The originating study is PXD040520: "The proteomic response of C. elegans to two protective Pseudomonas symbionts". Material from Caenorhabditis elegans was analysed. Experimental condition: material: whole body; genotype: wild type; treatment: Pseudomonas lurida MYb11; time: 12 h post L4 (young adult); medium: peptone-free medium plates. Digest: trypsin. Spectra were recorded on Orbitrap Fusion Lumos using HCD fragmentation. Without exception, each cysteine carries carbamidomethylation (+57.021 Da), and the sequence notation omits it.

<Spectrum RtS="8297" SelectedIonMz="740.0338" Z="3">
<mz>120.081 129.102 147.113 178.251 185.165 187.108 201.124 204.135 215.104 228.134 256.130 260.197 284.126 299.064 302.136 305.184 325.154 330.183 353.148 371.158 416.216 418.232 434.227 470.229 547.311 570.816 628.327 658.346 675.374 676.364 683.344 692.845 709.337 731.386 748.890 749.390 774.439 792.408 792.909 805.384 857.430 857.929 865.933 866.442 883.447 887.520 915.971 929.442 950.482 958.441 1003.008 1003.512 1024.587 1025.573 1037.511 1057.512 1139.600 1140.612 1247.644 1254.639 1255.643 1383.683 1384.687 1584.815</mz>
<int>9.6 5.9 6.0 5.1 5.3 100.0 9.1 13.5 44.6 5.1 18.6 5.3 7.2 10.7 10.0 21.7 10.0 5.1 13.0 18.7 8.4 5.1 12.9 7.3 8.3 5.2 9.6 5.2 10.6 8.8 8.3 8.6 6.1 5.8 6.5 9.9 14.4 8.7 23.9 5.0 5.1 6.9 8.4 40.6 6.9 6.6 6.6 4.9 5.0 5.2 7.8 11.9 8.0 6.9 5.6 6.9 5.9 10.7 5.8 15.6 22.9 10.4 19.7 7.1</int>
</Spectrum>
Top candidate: DVSSVFSIEN[Deamidated]DHLVQIETGK, high
Modified residues: deamidation on N10
Formula: C96H152N24O36
Calculated mass: 2217.0801 Da
Error: -0.2 ppm
Intensity explained: 59%
Backbone bonds with an ion: 16 of 19
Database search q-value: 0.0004
From protein: Fatty acid-binding protein homolog 9 (lbp-9, Q965W1)
Neutral mass: 2217.080 Da
What each peak is:
m/z 120.08: immonium F
m/z 129.10: y_1-H2O
m/z 147.11: y_1
m/z 187.11: a_2
m/z 201.12: int SI
m/z 204.14: y_2
m/z 215.10: b_2
m/z 228.13: int VQ
m/z 284.13: b_3-H2O
m/z 302.14: b_3
m/z 305.18: y_3
m/z 371.16: b_4-H2O
m/z 416.22: y_4-H2O
m/z 434.23: y_4
m/z 470.23: b_5-H2O
m/z 547.31: y_5
m/z 658.35: y_6-NH3
m/z 675.37: y_6
m/z 683.34: y_12-H2O^2+
m/z 748.89: y_13^2+
m/z 749.39: y_13^2+ 13C
m/z 774.44: y_7
m/z 792.41: y_14^2+
m/z 857.43: y_15-NH3^2+
m/z 857.93: y_15-NH3^2+ 13C
m/z 865.93: y_15^2+
m/z 887.52: y_8
m/z 950.48: y_17-NH3^2+
m/z 1024.59: y_9
m/z 1254.64: y_11
m/z 1255.64: y_11 13C
m/z 1383.68: y_12